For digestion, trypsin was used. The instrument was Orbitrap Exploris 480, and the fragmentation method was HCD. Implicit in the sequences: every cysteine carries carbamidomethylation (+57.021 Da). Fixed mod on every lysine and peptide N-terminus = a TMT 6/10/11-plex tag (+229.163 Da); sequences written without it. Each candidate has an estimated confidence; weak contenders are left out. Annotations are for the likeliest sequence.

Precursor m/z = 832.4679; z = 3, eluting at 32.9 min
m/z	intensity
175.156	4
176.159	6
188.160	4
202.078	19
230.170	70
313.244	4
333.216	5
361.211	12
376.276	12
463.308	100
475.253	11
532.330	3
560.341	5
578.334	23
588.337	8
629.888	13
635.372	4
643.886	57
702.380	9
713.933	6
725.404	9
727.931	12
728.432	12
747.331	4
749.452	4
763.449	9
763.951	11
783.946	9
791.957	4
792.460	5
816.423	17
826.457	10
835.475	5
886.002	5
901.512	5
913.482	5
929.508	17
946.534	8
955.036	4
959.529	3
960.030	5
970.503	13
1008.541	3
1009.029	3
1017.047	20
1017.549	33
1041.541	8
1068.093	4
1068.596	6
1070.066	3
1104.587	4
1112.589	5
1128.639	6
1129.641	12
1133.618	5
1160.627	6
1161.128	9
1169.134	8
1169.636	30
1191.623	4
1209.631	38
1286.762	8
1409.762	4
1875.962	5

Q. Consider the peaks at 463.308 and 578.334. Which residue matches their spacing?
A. The difference is 115.026, which corresponds to asparagine (N) with deamidation, residue mass 115.027.

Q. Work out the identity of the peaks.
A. 376.276 [y1 +K], 463.308 [y2 +S], 578.334 [y3 +N[Deamidated]], 725.404 [y4 +F], 826.457 [y5 +T], 913.482 [y6 +S], 970.503 [y7 +G], 1041.541 [y8 +A], 1209.631 [y10 +PA], 783.946 [y11(2+) +K], 1068.093 [y16(2+)], 361.211 [b1 +M], 475.253 [b2 +N], 588.337 [b3 +L], 702.380 [b4 +N], 816.423 [b5 +N], 929.508 [b6 +I], 1286.762 [b7 +K], 643.886 [b7(2+)], 727.931 [b9(2+) +PA], 763.449 [b10(2+) +A], 791.957 [b11(2+) +G], 835.475 [b12(2+) +S], 886.002 [b13(2+) +T], 959.529 [b14(2+) +F], 1017.047 [b15(2+) +N[Deamidated]], 1191.623 [y10-18], 635.372 [b7-17(2+)], 1008.541 [b15-17(2+)], 333.216 [a1], 560.341 [a3], 901.512 [a6], 230.170 [whole tag], 728.432 [b9(2+) isotope], 763.951 [b10(2+) isotope], 792.460 [b11(2+) isotope], 960.030 [b14(2+) isotope], 1017.549 [b15(2+) isotope], 1068.596 [y16(2+) isotope]

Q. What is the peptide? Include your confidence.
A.
* MNLNNIKPAAGSTFN[Deamidated]SK, 0.99

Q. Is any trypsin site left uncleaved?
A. No.